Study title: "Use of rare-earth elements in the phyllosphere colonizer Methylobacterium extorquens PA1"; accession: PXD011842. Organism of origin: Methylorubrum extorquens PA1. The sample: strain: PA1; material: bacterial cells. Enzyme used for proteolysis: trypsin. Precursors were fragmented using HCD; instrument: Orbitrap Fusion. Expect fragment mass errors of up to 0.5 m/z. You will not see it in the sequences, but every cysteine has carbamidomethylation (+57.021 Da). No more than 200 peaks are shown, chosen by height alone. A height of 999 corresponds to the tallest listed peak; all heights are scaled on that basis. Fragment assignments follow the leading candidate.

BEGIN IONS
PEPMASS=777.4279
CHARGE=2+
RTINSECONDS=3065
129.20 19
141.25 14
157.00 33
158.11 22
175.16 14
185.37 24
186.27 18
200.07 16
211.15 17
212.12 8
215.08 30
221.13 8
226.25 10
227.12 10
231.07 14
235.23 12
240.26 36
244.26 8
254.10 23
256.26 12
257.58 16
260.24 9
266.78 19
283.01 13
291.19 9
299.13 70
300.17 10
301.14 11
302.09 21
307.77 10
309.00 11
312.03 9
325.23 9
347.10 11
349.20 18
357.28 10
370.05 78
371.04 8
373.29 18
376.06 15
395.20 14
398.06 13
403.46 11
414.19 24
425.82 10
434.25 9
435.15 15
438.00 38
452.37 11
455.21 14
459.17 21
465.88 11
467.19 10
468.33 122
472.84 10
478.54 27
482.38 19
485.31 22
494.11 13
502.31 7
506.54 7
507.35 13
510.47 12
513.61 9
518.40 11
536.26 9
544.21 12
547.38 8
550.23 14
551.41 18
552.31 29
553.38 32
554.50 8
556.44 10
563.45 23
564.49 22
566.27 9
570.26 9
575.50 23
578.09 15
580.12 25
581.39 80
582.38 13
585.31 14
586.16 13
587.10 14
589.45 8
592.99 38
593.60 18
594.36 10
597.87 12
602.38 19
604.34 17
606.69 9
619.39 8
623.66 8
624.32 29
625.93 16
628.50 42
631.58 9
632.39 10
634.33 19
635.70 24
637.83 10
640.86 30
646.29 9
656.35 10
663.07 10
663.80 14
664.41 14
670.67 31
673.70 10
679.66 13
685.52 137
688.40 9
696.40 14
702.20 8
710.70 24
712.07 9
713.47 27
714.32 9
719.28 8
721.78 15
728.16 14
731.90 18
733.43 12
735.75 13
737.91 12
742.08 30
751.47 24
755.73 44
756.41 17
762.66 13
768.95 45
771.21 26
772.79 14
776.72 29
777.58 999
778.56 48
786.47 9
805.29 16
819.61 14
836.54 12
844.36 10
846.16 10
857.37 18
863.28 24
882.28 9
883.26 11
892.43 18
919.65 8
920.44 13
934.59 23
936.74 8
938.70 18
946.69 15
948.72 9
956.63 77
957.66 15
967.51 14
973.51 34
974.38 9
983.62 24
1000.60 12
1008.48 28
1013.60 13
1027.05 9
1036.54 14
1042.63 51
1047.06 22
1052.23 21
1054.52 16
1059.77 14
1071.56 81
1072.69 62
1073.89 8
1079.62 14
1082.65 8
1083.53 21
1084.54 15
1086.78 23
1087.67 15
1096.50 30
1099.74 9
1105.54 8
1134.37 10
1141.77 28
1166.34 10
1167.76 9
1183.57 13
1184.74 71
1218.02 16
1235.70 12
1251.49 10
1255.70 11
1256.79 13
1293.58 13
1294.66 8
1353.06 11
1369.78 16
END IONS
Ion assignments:
215.08 y2 +PV
468.33 y4 +PR
581.39 y5 +L
956.63 y8 +SCK
1071.56 y9 +D
1184.74 y10 +L
1255.70 y11 +A
628.50 y11 2+
1369.78 y12 +N
299.13 b3 +ALN
370.05 b4 +A
973.51 b9
1183.57 b11 +LP
157.00 a2
570.26 a6
685.52 y12 2+ or b7
371.04 b4 13C
582.38 y5 13C
957.66 y8 13C
974.38 b9 13C
1072.69 y9 13C
Match: ALNALDSCKLPRPV
Posterior probability: 0.99
Monoisotopic mass: 1552.8395 Da | Observed mass: 1552.841 Da | Order not fixed by the main ion series: A1-L2, S7-K9, P13-V14